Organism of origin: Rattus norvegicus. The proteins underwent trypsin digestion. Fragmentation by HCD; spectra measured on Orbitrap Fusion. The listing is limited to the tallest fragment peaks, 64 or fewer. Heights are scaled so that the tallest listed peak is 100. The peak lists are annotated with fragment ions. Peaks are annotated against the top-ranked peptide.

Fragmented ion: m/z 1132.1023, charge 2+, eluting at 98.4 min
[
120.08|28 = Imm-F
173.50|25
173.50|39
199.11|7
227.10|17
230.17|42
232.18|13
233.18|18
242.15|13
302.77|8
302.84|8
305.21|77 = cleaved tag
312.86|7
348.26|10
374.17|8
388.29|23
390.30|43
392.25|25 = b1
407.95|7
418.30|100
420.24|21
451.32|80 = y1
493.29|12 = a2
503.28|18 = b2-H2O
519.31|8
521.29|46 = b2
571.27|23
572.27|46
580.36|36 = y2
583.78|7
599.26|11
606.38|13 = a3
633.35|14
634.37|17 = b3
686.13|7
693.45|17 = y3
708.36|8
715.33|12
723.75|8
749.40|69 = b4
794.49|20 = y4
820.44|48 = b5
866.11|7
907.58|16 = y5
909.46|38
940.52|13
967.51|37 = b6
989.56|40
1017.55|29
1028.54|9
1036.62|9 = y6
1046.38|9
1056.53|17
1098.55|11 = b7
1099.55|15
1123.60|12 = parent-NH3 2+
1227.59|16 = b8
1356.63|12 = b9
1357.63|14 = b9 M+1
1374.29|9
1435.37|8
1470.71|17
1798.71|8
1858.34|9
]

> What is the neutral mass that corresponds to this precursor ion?
In daltons, 2262.190, from (m/z − 1.00728) × 2.

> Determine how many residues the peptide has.
The peptide is 14 residues long.

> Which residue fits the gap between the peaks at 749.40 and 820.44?
The residue matching the gap of 71.04 is alanine (A), residue mass 71.04.

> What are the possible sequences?
[TMTpro]-SELDAFMEELTLEK[TMTpro]
Conf.: 99%